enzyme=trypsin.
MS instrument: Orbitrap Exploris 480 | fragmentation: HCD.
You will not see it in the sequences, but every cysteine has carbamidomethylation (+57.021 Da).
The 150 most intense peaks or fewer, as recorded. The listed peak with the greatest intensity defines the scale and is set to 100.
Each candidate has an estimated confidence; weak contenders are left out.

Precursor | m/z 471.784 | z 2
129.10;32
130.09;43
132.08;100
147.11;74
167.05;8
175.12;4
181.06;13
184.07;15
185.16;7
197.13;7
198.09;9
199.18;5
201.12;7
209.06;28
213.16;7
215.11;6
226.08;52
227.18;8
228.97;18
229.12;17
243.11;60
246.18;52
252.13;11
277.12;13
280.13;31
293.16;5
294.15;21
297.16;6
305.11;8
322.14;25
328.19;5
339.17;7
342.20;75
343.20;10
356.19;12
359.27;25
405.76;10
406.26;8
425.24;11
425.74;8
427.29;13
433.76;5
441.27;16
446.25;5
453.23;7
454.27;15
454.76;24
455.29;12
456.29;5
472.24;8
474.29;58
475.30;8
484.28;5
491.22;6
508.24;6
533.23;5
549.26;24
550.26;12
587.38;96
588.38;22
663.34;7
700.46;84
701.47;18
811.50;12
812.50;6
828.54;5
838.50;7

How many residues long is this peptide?
8 amino acid residues.

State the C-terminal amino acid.
That is lysine (K).

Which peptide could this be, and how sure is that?
NQLLDIVK
How sure: 0.99

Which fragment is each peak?
ion	m/z
y1-H2O	129.10
y1-NH3	130.09
y1	147.11
int. IV-CO	185.16
int. LL-CO	199.18
int. LD-CO	201.12
int. IV	213.16
a2	215.11
b2-NH3	226.08
int. LL	227.18
int. LD	229.12
b2	243.11
y2	246.18
int. DIV	328.19
b3-NH3	339.17
int. LLD	342.20
int. LLD iso1	343.20
b3	356.19
y3	359.27
y7-H2O^2	405.76
y7-H2O^2 iso1	406.26
int. LDIV	441.27
int. LLDI	455.29
y4-H2O	456.29
y4	474.29
y4 iso1	475.30
y5	587.38
y5 iso1	588.38
y6	700.46
y6 iso1	701.47
y7-NH3	811.50
y7-NH3 iso1	812.50

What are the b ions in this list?
b2 and b3.

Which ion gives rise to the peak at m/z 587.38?
The peak at m/z 587.38 belongs to y5, i.e. the last 5 residues (LDIVK), charge 1+.